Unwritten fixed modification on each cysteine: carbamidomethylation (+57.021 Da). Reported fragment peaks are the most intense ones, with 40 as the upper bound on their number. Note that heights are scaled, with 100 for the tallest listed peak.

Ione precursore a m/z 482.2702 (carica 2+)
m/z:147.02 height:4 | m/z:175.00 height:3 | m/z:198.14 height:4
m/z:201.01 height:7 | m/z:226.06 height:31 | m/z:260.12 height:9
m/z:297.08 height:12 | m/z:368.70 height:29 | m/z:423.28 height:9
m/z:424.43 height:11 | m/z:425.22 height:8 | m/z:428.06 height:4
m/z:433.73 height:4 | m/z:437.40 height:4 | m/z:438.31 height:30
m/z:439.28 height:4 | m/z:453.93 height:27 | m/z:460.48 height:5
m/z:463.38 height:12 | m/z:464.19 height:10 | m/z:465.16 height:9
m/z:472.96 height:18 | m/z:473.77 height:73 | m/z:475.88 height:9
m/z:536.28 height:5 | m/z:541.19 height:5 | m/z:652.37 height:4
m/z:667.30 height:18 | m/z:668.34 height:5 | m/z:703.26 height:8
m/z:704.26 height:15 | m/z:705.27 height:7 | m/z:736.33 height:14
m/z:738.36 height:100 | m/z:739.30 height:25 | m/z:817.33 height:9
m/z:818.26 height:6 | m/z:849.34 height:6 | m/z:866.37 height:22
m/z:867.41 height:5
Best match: PQAMLYLK, 0.99
Theoretical neutral mass: 962.5259 Da; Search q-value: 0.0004; Observed mass: 962.526 Da; Specificity: one end was not made by the enzyme
Fragment ions: 147.02 y1, 198.14 a2, 226.06 b2, 260.12 y2, 297.08 b3, 423.28 y3, 428.06 b4, 433.73 y7++, 536.28 y4, 541.19 b5, 667.30 y5, 668.34 y5 isotope, 704.26 b6, 705.27 b6 isotope, 738.36 y6, 739.30 y6 isotope, 817.33 b7, 818.26 b7 isotope, 849.34 y7-NH3, 866.37 y7, 867.41 y7 isotope

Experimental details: Experimental condition: run type: standard; material: synthetic tryptic peptide pool. The peptide ions were fragmented by CID; the mass spectrometer was Orbitrap Fusion ETD. Fragment m/z values are accurate only to about 0.5. Source: synthetic peptides.